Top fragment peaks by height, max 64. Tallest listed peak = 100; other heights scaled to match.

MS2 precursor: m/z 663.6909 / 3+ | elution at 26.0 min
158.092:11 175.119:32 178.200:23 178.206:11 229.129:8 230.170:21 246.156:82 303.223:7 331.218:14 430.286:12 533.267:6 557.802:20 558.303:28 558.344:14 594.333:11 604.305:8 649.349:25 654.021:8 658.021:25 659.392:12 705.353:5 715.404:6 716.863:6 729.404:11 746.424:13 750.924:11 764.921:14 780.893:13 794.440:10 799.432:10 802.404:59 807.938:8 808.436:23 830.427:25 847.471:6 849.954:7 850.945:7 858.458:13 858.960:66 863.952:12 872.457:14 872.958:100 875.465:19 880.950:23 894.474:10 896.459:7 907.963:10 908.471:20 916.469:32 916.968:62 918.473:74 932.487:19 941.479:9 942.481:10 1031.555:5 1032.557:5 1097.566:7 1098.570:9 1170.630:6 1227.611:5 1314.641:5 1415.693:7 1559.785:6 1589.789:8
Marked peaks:
158.092 → y1-NH3
175.119 → y1
229.129 → y2-NH3
230.170 → intact tag
246.156 → y2
303.223 → a1
331.218 → b1
430.286 → b2
533.267 → y5
557.802 → y11(2+)
558.344 → b3
594.333 → b9(2+)
604.305 → y6
658.021 → p-NH3(3+)
659.392 → b4
705.353 → y7
729.404 → b5-NH3
746.424 → b5
802.404 → y8
807.938 → b14(2+)
847.471 → a6
863.952 → b15-NH3(2+)
872.457 → b15(2+)
875.465 → b6
932.487 → b7
941.479 → y9-NH3
942.481 → y9-NH3 iso1
1031.555 → b8
1032.557 → b8 iso1
1097.566 → y11-NH3
1098.570 → y11-NH3 iso1
1170.630 → b9-NH3
1559.785 → y15
Top candidate: (tmt)-TVQTSEGVRPTAASEAR (0.99)
Modifications: a TMT 6/10/11-plex tag on the N-terminus
Elemental formula: C79[13C]4H142N25[15N]O30
Monoisotopic mass: 1988.0490 Da
Mass error: +1.0 ppm
Explained intensity: 43%
Neutral mass: 1988.051 Da
Peptide ends: one end was not made by the enzyme
Order not fixed by the main ion series: A13-S14

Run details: Species: Mus musculus. Conditions of this sample: run type: fraction series; material: liver; genotype: Hlcs floxed; time: 24 h fasted; tmt mix: eGFP-injected control and iCre-injected Hlcs liver knockout; fraction: 10. Proteolysis: trypsin. These are HCD spectra acquired on Orbitrap Fusion Lumos.